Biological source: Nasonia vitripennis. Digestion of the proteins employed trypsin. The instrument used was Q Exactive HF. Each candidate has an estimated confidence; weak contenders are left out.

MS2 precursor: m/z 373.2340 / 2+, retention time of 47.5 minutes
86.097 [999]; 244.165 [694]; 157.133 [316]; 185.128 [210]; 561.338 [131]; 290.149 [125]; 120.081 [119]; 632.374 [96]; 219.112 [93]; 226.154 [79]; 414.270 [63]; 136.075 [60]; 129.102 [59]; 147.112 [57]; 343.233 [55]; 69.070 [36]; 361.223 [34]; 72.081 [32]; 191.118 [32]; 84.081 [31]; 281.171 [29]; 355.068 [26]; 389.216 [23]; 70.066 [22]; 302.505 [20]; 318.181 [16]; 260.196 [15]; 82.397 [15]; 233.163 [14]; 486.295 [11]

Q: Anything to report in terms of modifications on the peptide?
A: The answer is no.

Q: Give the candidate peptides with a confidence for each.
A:
- IAFAVPK 0.99

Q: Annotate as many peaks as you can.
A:
m/z 70.066: immonium P
m/z 72.081: immonium V
m/z 84.081: immonium K-NH3
m/z 86.097: immonium L/I
m/z 120.081: immonium F
m/z 129.102: y1-H2O
m/z 147.112: y1
m/z 157.133: a2
m/z 185.128: b2
m/z 191.118: int(AF-CO)
m/z 219.112: int(AF)
m/z 226.154: y2-H2O
m/z 244.165: y2
m/z 281.171: y5++
m/z 290.149: int(AFA)
m/z 318.181: int(FAV)
m/z 343.233: y3
m/z 389.216: int(AFAV)
m/z 414.270: y4
m/z 561.338: y5
m/z 632.374: y6

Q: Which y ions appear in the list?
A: y1, y2, y3, y4, y5 and y6.